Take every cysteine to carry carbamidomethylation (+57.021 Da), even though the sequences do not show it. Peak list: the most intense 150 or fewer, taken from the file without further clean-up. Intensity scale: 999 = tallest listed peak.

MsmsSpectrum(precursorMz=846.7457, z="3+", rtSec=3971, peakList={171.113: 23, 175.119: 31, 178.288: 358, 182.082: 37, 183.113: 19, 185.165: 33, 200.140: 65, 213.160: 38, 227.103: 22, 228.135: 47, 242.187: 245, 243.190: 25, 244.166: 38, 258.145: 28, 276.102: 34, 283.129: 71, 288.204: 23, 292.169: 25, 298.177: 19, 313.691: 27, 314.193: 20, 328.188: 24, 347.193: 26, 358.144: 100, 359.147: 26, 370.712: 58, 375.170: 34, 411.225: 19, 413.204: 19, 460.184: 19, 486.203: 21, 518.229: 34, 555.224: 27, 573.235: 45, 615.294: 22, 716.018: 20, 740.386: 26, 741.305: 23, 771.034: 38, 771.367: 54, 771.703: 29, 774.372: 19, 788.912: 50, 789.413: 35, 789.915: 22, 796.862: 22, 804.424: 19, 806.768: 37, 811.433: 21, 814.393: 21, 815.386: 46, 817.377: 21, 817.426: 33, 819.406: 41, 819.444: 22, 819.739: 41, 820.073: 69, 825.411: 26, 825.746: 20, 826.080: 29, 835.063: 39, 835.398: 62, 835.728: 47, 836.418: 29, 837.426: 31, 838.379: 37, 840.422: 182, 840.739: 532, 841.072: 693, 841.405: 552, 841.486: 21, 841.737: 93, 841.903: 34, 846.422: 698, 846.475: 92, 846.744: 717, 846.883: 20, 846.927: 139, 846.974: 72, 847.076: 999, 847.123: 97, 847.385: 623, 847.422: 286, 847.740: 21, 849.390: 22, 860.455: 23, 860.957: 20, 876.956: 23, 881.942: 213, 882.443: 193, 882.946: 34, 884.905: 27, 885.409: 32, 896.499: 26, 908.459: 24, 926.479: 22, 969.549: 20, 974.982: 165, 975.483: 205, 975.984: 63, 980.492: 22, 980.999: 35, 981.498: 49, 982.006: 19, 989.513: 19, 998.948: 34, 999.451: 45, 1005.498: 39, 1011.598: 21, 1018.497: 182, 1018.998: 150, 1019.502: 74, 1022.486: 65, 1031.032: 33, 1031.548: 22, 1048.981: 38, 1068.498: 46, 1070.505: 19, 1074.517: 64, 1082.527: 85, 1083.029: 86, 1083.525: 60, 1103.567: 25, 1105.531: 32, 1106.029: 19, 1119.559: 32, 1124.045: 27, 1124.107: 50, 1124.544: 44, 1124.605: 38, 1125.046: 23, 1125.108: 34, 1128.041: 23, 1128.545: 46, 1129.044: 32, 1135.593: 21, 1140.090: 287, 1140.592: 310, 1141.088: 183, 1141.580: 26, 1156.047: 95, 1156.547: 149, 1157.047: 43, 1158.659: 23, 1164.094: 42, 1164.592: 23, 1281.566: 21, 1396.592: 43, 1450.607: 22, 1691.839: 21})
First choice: QVM(ox)QSWADAEW(diox)FLNRPALAEK (confidence 0.85)
Modifications: oxidation on M3 and dioxidation on W11
Calculated mass: 2537.2009 Da
Share of listed intensity explained: 42%
Observed mass: 2537.215 Da
Interpreted peaks: 347.193 is y3; 1011.598 is y9; 1158.659 is y10; 788.912 is y13++; 1691.839 is y14; 881.942 is y15++; 974.982 is y16++; 1018.497 is y17++; 1082.527 is y18++; 1156.047 is y19++; 771.034 is y19+++; 228.135 is b2; 375.170 is b3; 258.145 is y2-H2O; 837.426 is y14-H2O++; 1124.045 is y19-CH4SO++; 358.144 is b3-NH3; 486.203 is b4-NH3; 573.235 is b5-NH3; 200.140 is a2; 825.411 is precursor-CH4SO+++; 840.739 is precursor-H2O+++; 846.744 is precursor+++; 460.184 is SWAD internal; 359.147 is b3-NH3 iso1; 771.367 is y19+++ iso1; 771.703 is y19+++ iso2; 789.413 is y13++ iso1; 789.915 is y13++ iso2; 825.746 is precursor-CH4SO+++ iso1; 826.080 is precursor-CH4SO+++ iso2; 841.072 is precursor-H2O+++ iso1; 841.405 is precursor-H2O+++ iso2; 841.737 is precursor-H2O+++ iso3; 882.443 is y15++ iso1; 882.946 is y15++ iso2; 975.483 is y16++ iso1; 975.984 is y16++ iso2; 1018.998 is y17++ iso1; 1019.502 is y17++ iso2; 1083.029 is y18++ iso1; 1083.525 is y18++ iso2; 1124.544 is y19-CH4SO++ iso1; 1125.046 is y19-CH4SO++ iso2; 1156.547 is y19++ iso1; 1157.047 is y19++ iso2

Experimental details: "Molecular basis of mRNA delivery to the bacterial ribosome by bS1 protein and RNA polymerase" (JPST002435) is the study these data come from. The sample was sourced from Escherichia coli. Experimental condition: fraction: peptide SEC fraction 8. The sample was digested using trypsin. MS2 spectra: HCD, acquired on Orbitrap Fusion Lumos.